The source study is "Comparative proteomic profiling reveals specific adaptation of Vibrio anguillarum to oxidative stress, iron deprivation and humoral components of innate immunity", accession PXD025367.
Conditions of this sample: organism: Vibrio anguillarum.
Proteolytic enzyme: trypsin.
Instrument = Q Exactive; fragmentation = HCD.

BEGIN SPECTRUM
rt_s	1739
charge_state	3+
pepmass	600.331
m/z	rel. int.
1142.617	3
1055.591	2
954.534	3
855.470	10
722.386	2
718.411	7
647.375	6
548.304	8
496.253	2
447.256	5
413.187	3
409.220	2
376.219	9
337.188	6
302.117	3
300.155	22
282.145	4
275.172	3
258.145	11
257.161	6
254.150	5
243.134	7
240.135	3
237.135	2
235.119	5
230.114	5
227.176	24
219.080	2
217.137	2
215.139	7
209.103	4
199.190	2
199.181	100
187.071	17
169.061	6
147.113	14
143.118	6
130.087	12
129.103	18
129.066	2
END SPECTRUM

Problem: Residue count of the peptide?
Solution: Length: 17 residues.

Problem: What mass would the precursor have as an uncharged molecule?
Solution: The value is 1797.971 Da, the product of (m/z − 1.00728) and 3.

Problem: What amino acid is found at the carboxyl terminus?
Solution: Lysine, i.e. K.

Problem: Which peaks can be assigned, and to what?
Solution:
129.103 → y1-H2O
130.087 → y1-NH3
147.113 → y1
169.061 → internal EG-H2O
187.071 → internal EG
199.181 → a2
209.103 → internal HA
215.139 → internal IE-CO
219.080 → internal MS
227.176 → b2
230.114 → internal TQ
237.135 → internal VH
243.134 → internal IE
257.161 → y2-H2O
258.145 → y2-NH3
275.172 → y2
282.145 → internal IEG-H2O
300.155 → internal IEG
376.219 → y3
409.220 → internal TVHA
447.256 → y4
548.304 → y5
647.375 → y6
718.411 → y7
722.386 → y14++
855.470 → y8
954.534 → y9
1055.591 → y10
1142.617 → y11

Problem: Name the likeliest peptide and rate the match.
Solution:
  IIEGLMSTVHAVTATQK [99%]

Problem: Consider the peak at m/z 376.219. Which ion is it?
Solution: m/z 376.219 is y3: the last 3 residues (TQK), charge 1+.

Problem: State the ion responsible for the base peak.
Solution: Peak m/z 199.181 -> a2: the first 2 residues (II), charge 1+, minus CO.